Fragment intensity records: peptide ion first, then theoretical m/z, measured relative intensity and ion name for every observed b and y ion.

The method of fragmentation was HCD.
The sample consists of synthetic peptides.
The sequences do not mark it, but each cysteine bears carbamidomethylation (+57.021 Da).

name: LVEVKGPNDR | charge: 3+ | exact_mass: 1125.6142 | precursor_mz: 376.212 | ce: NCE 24
m/z, intensity, ion
175.1190, 0.13, y1
213.1598, 0.24, b2
343.6826, 0.56, y6++
393.2169, 0.41, y7++
404.1888, 0.02, y3
457.7382, 0.75, y8++
501.2416, 0.21, y4
507.2724, 0.83, y9++
558.2631, 1.00, y5
686.3580, 0.30, y6
785.4265, 0.08, y7

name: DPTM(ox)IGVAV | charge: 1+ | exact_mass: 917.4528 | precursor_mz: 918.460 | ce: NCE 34
m/z, intensity, ion
189.1234, 0.05, y2
213.0870, 0.08, b2
314.1347, 0.36, b3
458.2973, 0.04, y5
461.1701, 1.00, b4
574.2542, 0.37, b5
605.3327, 0.01, y6
631.2756, 0.49, b6
730.3440, 0.19, b7
801.3811, 0.07, b8

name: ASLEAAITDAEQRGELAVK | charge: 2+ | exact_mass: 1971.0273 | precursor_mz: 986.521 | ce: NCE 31
m/z, intensity, ion
147.1128, 0.36, y1
246.1812, 0.18, y2
317.2183, 0.18, y3
401.2031, 0.18, b4
430.3024, 0.09, y4
472.2402, 0.27, b5
543.2773, 0.45, b6
656.3614, 0.18, b7
715.3859, 0.18, y13++
750.9045, 0.27, y14++
771.8734, 0.09, b15++
786.4230, 0.36, y15++
828.4154, 0.09, b16++
850.9443, 0.18, y16++
900.5261, 0.18, y8
907.4863, 0.09, y17++
951.0024, 0.09, y18++
1100.6058, 0.55, y10
1215.6328, 0.27, y11
1316.6804, 1.00, y12
1429.7645, 0.64, y13
1500.8016, 0.45, y14
1542.7395, 0.18, b15
1571.8387, 0.27, y15
1700.8813, 0.09, y16
1726.8606, 0.18, b17
1825.9291, 0.09, b18

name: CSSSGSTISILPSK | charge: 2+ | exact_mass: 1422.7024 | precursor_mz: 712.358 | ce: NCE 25
m/z, intensity, ion
147.1128, 0.13, y1
234.1448, 0.04, y2
248.0699, 0.32, b2
331.1976, 1.00, y3
335.1020, 0.16, b3
422.1340, 0.06, b4
444.2816, 0.41, y4
557.3657, 0.05, y5
644.3978, 0.25, y6
757.4818, 0.08, y7
780.3193, 0.05, b8
858.5295, 0.12, y8
945.5615, 0.14, y9
980.4354, 0.05, b10
1002.5830, 0.30, y10
1089.6150, 0.29, y11
1093.5194, 0.11, b11
1176.6471, 0.44, y12
1263.6791, 0.07, y13

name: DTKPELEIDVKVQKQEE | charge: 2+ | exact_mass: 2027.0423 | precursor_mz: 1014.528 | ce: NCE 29
m/z, intensity, ion
148.0604, 0.12, y1
345.1768, 0.12, b3
405.1616, 0.19, y3
533.2566, 0.38, y4
571.2722, 0.06, b5
661.3151, 0.19, y5
684.3563, 0.12, b6
760.3835, 0.19, y6
812.4512, 0.12, b14++
813.3989, 0.12, b7
842.4436, 1.00, y14++
876.4805, 0.31, b15++
888.4785, 0.31, y7
906.4911, 0.31, y15++
926.4829, 0.12, b8
941.0018, 0.38, b16++
957.0150, 0.75, y16++
987.5469, 0.44, y8
1041.5099, 0.31, b9
1102.5739, 0.31, y9
1140.5782, 0.06, b10
1215.6580, 0.19, y10
1268.6732, 0.12, b11
1344.7006, 0.12, y11

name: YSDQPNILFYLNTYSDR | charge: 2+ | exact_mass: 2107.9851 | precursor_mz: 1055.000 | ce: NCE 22
m/z, intensity, ion
175.1190, 0.06, y1
251.1026, 0.13, b2
290.1459, 0.03, y2
366.1296, 0.11, b3
377.1779, 0.17, y3
494.1881, 0.66, b4
540.2413, 0.14, y4
591.2409, 0.03, b5
641.2889, 0.14, y5
705.2839, 0.08, b6
755.3318, 0.41, y6
808.4094, 0.55, y13++
818.3679, 0.38, b7
868.4159, 0.39, y7
872.4387, 0.11, y14++
929.9521, 0.07, y15++
931.4520, 0.37, b8
973.4681, 0.03, y16++
1031.4792, 0.76, y8
1078.5204, 0.28, b9
1178.5476, 0.87, y9
1241.5837, 0.14, b10
1291.6317, 1.00, y10
1354.6677, 0.08, b11
1404.7158, 0.13, y11
1468.7107, 0.03, b12
1518.7587, 0.11, y12
1615.8115, 0.93, y13